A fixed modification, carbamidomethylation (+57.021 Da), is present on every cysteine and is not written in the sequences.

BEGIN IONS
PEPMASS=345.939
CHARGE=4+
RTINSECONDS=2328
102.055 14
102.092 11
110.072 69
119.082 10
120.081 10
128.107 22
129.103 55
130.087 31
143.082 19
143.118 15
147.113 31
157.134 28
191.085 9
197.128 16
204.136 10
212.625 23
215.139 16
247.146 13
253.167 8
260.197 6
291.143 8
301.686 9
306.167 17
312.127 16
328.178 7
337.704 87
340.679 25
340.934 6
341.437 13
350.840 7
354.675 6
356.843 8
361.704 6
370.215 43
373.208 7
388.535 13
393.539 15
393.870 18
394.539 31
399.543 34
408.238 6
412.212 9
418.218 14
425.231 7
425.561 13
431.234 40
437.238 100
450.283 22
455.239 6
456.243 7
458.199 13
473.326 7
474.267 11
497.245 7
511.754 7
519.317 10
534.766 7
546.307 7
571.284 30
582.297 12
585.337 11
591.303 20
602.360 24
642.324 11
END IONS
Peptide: ALREGDHERLGK
Estimated probability: 99%
Explained intensity: 46% | Protein: Protein disulfide-isomerase A5 (PDIA5, Q14554) | Taxon: Homo sapiens | Measured neutral mass: 1379.727 Da | Stretches of unproven order: R3-E4, G5-D6, R9-L10
Annotation: 102.055 E immonium; 110.072 H immonium; 129.103 y1-18; 130.087 y1-17; 147.113 y1; 157.134 a2; 204.136 y2; 247.146 y6(3+); 301.686 y5(2+); 328.178 y11(4+); 341.437 prec-18(4+); 361.704 y6-17(2+); 370.215 y6(2+); 399.543 y10(3+); 412.212 b11(3+); 437.238 y11(3+); 456.243 y8(2+); 458.199 internal REGD; 473.326 y4; 511.754 y9-18(2+); 585.337 y5-17; 602.360 y5; 642.324 b6

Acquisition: This one is from Homo sapiens. Sample details: method: Q Exactive, LC-MS/MS. Protease used: trypsin. Peptides were fragmented with HCD.